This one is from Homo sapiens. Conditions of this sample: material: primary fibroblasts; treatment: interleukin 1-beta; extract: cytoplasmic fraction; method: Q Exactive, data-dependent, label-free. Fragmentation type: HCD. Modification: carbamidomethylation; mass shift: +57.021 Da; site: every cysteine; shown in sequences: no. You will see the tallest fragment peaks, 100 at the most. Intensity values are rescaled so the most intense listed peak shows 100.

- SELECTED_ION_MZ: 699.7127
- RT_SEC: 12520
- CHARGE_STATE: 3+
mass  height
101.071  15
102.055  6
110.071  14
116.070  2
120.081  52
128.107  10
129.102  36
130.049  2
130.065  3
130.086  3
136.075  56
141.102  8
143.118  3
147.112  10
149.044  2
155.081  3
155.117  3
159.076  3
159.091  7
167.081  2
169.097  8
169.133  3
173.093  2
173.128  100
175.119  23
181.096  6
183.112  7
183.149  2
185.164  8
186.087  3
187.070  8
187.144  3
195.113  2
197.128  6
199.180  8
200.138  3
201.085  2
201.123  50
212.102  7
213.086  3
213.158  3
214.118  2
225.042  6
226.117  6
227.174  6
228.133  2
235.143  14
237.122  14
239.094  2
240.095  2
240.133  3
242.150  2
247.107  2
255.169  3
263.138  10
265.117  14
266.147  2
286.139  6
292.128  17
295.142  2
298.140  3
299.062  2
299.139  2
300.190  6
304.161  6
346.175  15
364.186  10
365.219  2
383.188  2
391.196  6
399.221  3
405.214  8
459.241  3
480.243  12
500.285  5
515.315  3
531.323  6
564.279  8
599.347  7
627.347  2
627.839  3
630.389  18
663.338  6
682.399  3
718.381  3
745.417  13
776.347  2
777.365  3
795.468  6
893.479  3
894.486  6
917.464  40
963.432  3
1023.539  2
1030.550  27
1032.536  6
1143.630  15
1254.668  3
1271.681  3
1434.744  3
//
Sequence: TVVTYVYQLIGDDVKVER (confident)
Mods: none
Calculated mass: 2096.1154 Da
Explained intensity: 61%
Peaks accounted for:
| m/z | ion |
|---|---|
| 101.071 | immonium Q |
| 102.055 | immonium E |
| 136.075 | immonium Y |
| 173.128 | a(2)+ |
| 175.119 | y(1)+ |
| 183.112 | b(2)-H2O+ |
| 199.180 | LI-CO internal |
| 201.123 | b(2)+ |
| 227.174 | LI internal |
| 235.143 | YV-CO internal |
| 237.122 | TY-CO internal |
| 242.150 | QL internal |
| 247.107 | TY-H2O internal |
| 263.138 | YV internal |
| 265.117 | TY internal |
| 286.139 | IGD internal |
| 292.128 | YQ internal |
| 300.190 | b(3)+ |
| 304.161 | y(2)+ |
| 346.175 | VTY-H2O internal |
| 364.186 | VTY internal |
| 391.196 | VYQ internal |
| 399.221 | LIGD internal |
| 405.214 | YQL internal |
| 459.241 | y(8)++ |
| 531.323 | y(4)+ |
| 627.347 | y(11)-H2O++ |
| 627.839 | y(11)-NH3++ |
| 630.389 | y(5)+ |
| 745.417 | y(6)+ |
| 917.464 | y(8)+ |
| 1030.550 | y(9)+ |
| 1143.630 | y(10)+ |
| 1254.668 | y(11)-NH3+ |
| 1271.681 | y(11)+ |
| 1434.744 | y(12)+ |